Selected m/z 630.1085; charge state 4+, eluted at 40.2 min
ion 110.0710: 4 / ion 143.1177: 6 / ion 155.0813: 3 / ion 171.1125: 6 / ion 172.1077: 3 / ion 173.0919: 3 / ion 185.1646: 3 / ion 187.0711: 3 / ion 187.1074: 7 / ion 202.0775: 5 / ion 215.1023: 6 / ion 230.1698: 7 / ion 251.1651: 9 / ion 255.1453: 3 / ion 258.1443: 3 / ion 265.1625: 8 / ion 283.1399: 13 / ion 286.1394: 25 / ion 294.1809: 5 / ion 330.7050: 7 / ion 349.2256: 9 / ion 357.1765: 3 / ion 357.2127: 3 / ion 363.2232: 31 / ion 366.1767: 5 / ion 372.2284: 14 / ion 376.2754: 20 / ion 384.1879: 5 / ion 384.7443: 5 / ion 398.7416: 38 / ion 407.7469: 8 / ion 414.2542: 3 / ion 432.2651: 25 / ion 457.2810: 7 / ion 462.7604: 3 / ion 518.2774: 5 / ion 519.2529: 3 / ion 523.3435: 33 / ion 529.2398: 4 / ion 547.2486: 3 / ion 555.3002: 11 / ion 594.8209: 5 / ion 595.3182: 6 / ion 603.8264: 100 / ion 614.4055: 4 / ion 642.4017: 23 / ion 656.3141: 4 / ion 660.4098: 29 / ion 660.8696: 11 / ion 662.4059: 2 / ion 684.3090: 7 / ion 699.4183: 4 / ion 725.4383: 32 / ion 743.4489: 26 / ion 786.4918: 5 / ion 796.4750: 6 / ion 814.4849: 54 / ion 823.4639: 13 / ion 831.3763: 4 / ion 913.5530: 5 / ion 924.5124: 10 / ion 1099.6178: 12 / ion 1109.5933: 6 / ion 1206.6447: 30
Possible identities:
#1 [TMT6plex]-TTPLTAVADVIPGQTYHFK[TMT6plex]: very strong
Mods: a TMT 6/10/11-plex tag on the N-terminus and a TMT 6/10/11-plex tag on K19 | Monoisotopic mass: 2516.4045 Da | Intensity explained: 71% | Protein match: Gliding motility-associated C-terminal domain-containing protein (EU348_08510, A0A411DLG3) | Protein positions: 260-278 | Observed mass: 2516.405 Da
Ion assignments: [(110.07, "imm. H"), (143.12, "internal AV-CO"), (155.08, "internal PG"), (171.11, "internal AV"), (173.09, "internal TA"), (187.07, "internal AD"), (187.11, "internal DV-CO"), (215.10, "internal DV"), (230.17, "tag ion"), (283.14, "internal PGQ"), (286.14, "internal VAD"), (330.71, "y3(2+)"), (357.18, "internal AVAD"), (376.28, "y1"), (384.19, "internal PGQT"), (414.25, "b2-H2O"), (432.27, "b2"), (462.76, "y5(2+)"), (518.28, "y6-NH3(2+)"), (523.34, "y2"), (547.25, "internal PGQTY"), (555.30, "y7(2+)"), (594.82, "y8-H2O(2+)"), (595.32, "y8-NH3(2+)"), (603.83, "y8(2+)"), (614.41, "a4"), (642.40, "b4"), (684.31, "internal PGQTYH"), (725.44, "b5-H2O"), (743.45, "b5"), (786.49, "a6"), (796.48, "b6-H2O"), (814.48, "b6"), (823.46, "y4"), (913.55, "b7"), (924.51, "y5"), (1099.62, "b9"), (1109.59, "y7"), (1206.64, "y8")]

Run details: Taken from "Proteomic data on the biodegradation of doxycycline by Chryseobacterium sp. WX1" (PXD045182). Origin (species): Chryseobacterium sp. P567. Peptides were produced with trypsin as the protease. Data were collected with HCD fragmentation on Orbitrap Exploris 480.